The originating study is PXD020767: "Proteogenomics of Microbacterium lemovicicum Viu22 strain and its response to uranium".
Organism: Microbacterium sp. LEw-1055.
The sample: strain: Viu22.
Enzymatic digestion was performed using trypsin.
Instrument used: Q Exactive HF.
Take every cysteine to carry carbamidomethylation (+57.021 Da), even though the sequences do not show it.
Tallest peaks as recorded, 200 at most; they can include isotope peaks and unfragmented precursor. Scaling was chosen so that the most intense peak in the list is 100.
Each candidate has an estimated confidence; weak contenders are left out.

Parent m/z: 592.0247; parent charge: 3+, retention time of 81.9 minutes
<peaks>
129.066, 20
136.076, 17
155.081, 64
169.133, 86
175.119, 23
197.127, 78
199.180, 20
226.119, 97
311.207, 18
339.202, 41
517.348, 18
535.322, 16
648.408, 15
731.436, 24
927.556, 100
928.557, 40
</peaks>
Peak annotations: 175.119 y1, 517.348 y4, 731.436 y6, 927.556 y8, 129.066 b2, 226.119 int(GAP), 339.202 int(PGAL), 535.322 int(PGALPV), 928.557 y8 isotope
Peptide candidates:
1. AGAPGALPVLPVVDTIKR - 90%
Mods: none
Chemical formula: C81H140N22O22
Precursor mass error: +0.6 ppm
Explained intensity: 56%
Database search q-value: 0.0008
Precursor neutral mass: 1773.052 Da